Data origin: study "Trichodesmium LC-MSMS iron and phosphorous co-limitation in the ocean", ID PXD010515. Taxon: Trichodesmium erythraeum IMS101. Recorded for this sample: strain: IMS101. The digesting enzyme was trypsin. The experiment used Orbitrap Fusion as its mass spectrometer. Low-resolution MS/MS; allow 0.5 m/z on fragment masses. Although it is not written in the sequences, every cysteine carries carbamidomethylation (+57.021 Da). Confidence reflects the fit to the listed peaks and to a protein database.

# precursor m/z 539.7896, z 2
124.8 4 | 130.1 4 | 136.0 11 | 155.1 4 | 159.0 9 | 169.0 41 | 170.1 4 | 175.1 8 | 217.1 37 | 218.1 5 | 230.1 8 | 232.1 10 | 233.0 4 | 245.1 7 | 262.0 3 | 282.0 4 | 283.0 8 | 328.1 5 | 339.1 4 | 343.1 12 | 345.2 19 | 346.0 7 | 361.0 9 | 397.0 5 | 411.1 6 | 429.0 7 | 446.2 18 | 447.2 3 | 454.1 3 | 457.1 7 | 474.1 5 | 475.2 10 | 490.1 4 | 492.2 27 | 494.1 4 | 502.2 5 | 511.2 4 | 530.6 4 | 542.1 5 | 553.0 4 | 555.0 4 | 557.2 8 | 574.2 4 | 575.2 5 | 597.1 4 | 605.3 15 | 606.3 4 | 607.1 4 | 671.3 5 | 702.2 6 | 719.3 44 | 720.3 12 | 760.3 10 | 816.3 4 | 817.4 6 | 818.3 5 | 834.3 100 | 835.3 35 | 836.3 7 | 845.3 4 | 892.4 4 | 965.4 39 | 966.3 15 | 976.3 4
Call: IMDNLFLGR
Certainty: 0.99
Also possible: none in contention
Molecular formula: C48H79N13O13S
Calculated monoisotopic mass: 1077.5641 Da
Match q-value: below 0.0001
Protein's organism: Trichodesmium erythraeum
Precursor neutral mass: 1077.565 Da
Peak identities:
124.8 4 "n/a" | 130.1 4 "n/a" | 136.0 11 "n/a" | 155.1 4 "n/a" | 159.0 9 "n/a" | 169.0 41 "n/a" | 170.1 4 "n/a" | 175.1 8 "y1" | 217.1 37 "a2" | 218.1 5 "n/a" | 230.1 8 "n/a" | 232.1 10 "y2" | 233.0 4 "n/a" | 245.1 7 "b2" | 262.0 3 "n/a" | 282.0 4 "n/a" | 283.0 8 "n/a" | 328.1 5 "y3-NH3" | 339.1 4 "n/a" | 343.1 12 "n/a" | 345.2 19 "y3" | 346.0 7 "n/a" | 361.0 9 "n/a" | 397.0 5 "n/a" | 411.1 6 "n/a" | 429.0 7 "n/a" | 446.2 18 "a4" | 447.2 3 "n/a" | 454.1 3 "n/a" | 457.1 7 "b4-NH3" | 474.1 5 "b4" | 475.2 10 "y4-NH3" | 490.1 4 "n/a" | 492.2 27 "y4" | 494.1 4 "n/a" | 502.2 5 "n/a" | 511.2 4 "n/a" | 530.6 4 "n/a" | 542.1 5 "n/a" | 553.0 4 "n/a" | 555.0 4 "n/a" | 557.2 8 "n/a" | 574.2 4 "n/a" | 575.2 5 "n/a" | 597.1 4 "n/a" | 605.3 15 "y5" | 606.3 4 "y5 isotope" | 607.1 4 "n/a" | 671.3 5 "n/a" | 702.2 6 "y6-NH3" | 719.3 44 "y6" | 720.3 12 "y6 isotope" | 760.3 10 "n/a" | 816.3 4 "y7-H2O" | 817.4 6 "y7-NH3" | 818.3 5 "n/a" | 834.3 100 "y7" | 835.3 35 "y7 isotope" | 836.3 7 "n/a" | 845.3 4 "n/a" | 892.4 4 "n/a" | 965.4 39 "y8" | 966.3 15 "y8 isotope" | 976.3 4 "n/a"